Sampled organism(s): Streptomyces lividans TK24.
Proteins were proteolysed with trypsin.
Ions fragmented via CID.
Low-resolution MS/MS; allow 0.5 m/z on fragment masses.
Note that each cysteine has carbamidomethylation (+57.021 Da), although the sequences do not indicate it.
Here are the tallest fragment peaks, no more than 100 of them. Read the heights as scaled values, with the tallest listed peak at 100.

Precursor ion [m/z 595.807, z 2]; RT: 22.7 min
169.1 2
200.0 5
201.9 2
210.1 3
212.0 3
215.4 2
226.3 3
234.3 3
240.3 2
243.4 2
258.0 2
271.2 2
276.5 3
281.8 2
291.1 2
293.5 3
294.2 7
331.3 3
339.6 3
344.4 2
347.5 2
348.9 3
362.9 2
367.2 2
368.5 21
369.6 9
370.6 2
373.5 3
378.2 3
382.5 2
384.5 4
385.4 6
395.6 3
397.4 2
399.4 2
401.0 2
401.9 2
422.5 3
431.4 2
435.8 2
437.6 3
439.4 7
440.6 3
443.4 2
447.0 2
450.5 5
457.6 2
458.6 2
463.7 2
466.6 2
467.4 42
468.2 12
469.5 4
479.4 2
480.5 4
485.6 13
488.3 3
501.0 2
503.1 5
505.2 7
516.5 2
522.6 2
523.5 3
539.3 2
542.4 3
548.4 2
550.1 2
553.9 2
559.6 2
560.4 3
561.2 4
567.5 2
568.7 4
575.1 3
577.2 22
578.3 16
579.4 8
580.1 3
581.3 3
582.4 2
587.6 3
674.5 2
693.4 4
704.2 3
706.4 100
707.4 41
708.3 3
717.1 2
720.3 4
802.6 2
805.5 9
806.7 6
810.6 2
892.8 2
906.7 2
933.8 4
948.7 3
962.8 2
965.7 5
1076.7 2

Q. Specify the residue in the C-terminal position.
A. K, lysine.

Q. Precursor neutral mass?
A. 1189.599 Da. Working: subtract the proton mass 1.00728 from the m/z, then multiply by 2.

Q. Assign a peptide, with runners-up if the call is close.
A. EGAQVPEVFSK
Match probability: 99%

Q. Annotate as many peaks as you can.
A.
  234.3 y2
  480.5 y4
  706.4 y6
  805.5 y7
  933.8 y8
  485.6 b5
  368.5 b4-H2O
  693.4 b7-H2O
  467.4 y8 2+ or b5-H2O
  707.4 y6 13C
  806.7 y7 13C